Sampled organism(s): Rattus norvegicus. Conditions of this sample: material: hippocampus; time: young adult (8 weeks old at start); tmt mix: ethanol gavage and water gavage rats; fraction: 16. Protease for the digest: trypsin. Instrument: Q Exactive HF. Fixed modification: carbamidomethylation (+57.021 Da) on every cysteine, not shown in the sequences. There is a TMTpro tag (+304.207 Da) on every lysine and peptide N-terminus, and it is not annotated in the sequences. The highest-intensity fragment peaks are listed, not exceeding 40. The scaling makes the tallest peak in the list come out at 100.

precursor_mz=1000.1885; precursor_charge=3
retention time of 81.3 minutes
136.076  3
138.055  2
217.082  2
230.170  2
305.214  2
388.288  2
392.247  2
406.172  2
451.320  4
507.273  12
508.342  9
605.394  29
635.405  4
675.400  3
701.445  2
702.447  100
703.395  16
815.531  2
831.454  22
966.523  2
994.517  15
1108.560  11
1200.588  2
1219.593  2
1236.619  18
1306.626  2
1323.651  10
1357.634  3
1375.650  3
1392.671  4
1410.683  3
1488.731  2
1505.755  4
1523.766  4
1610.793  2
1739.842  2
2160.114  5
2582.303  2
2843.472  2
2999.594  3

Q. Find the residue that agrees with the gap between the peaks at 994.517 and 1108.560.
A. Spacing 114.043 -> asparagine (N), residue mass 114.043.

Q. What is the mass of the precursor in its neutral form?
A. Multiplying (m/z − 1.00728) by 3 gives a neutral mass of 2997.544 Da.

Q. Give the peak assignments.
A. 451.320 y1 | 508.342 y2 | 605.394 y3 | 702.447 y4 | 815.531 y5 | 392.247 b1 | 507.273 b2 | 703.395 b4 | 831.454 b5 | 994.517 b6 | 1108.560 b7 | 1236.619 b8 | 1323.651 b9 | 1410.683 b10 | 1523.766 b11 | 1610.793 b12 | 1739.842 b13 | 1219.593 b8-NH3 | 1306.626 b9-NH3 | 1392.671 b10-H2O | 1505.755 b11-H2O | 675.400 a4 | 966.523 a6 | 217.082 internal-SE | 406.172 internal-QYN | 136.076 Y immonium | 305.214 cleaved tag

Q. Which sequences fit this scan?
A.
  SDPVQYNQSSLSEIEDSLPPGK	0.99

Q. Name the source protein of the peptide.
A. Vacuolar protein sorting 13 homolog A (Vps13a, A0A8I5ZVN0), residues 2513 to 2534; it is shared, with other genes numbering 2.

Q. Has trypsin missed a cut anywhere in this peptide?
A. It has none.

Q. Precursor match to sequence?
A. Error in ppm: +0.3 (calculated m/z 1000.1882).